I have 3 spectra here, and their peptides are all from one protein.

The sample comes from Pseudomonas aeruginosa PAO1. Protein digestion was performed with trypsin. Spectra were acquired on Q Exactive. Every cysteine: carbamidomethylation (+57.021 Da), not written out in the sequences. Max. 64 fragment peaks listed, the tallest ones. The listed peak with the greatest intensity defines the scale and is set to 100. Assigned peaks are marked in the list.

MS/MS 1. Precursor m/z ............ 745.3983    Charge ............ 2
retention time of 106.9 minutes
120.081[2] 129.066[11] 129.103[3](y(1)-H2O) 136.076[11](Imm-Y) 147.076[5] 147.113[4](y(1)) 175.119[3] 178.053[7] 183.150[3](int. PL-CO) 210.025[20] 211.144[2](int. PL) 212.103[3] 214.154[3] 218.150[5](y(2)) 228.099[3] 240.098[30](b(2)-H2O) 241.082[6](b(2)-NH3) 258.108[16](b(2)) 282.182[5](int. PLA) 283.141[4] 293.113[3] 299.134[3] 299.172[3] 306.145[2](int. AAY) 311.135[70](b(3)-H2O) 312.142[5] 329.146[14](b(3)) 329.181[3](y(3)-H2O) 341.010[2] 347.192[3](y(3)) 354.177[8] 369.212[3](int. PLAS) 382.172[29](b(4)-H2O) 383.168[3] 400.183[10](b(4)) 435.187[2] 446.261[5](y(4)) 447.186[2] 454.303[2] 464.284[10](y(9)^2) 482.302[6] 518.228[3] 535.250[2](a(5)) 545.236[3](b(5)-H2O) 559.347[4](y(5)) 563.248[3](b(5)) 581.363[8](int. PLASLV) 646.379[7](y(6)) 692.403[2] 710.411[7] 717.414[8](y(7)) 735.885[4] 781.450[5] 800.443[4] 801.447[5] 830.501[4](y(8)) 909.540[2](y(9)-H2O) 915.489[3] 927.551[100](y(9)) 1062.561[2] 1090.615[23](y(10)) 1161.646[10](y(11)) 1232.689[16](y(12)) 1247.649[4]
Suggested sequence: EQAAYPLASLVEAK (prob. 0.99)

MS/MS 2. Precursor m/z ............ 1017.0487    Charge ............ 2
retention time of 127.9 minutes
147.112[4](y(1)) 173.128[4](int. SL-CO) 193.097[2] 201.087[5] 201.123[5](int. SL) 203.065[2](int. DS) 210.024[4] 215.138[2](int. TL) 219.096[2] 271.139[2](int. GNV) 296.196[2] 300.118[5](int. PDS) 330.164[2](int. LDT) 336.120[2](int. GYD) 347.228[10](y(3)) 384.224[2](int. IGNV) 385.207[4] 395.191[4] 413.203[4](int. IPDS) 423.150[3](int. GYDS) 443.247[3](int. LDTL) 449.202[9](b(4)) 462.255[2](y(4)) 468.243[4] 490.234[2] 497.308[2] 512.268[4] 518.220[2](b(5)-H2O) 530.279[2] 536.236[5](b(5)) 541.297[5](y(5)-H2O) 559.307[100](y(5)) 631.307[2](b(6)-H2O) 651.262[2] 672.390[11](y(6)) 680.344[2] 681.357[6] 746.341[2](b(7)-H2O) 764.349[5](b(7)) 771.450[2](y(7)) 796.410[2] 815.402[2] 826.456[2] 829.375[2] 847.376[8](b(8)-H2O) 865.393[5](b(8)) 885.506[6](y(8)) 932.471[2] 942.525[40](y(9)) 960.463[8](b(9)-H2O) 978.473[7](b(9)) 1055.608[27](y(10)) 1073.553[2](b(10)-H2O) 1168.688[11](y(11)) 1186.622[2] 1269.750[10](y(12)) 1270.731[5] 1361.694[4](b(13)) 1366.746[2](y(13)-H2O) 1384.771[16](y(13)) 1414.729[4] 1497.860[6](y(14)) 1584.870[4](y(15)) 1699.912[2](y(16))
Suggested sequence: LGYDSLDTLIGNVIPDSIK (prob. 0.99)

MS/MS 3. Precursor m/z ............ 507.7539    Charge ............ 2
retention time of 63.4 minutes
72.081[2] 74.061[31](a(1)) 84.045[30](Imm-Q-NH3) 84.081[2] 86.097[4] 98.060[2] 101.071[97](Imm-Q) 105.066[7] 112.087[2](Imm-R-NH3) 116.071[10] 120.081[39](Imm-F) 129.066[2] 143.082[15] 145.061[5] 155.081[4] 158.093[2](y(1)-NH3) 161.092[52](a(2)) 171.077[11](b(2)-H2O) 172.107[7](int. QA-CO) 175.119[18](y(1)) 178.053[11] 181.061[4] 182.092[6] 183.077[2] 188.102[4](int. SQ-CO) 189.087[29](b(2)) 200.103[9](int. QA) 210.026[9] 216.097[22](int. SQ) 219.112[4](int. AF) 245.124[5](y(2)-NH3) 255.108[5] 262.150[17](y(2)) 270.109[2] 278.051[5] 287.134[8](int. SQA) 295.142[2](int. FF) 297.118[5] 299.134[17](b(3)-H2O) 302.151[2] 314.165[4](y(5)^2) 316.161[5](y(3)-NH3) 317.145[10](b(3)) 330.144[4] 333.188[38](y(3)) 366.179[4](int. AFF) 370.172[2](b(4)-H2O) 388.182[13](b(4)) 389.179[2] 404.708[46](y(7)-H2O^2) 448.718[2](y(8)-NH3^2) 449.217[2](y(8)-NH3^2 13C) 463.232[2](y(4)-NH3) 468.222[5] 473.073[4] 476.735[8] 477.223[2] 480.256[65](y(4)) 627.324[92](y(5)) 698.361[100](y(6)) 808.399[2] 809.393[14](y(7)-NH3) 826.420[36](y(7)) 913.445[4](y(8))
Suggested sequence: TSQAFFASR (prob. 0.99)

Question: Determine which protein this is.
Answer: Glycine dehydrogenase (decarboxylating) 1 (gcvP1, Q9I137).

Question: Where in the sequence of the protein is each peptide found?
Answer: LGYDSLDTLIGNVIPDSIK (37-55), TSQAFFASR (173-181), EQAAYPLASLVEAK (916-929).

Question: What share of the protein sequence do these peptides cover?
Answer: Sequence coverage: 42/959 residues, 4%.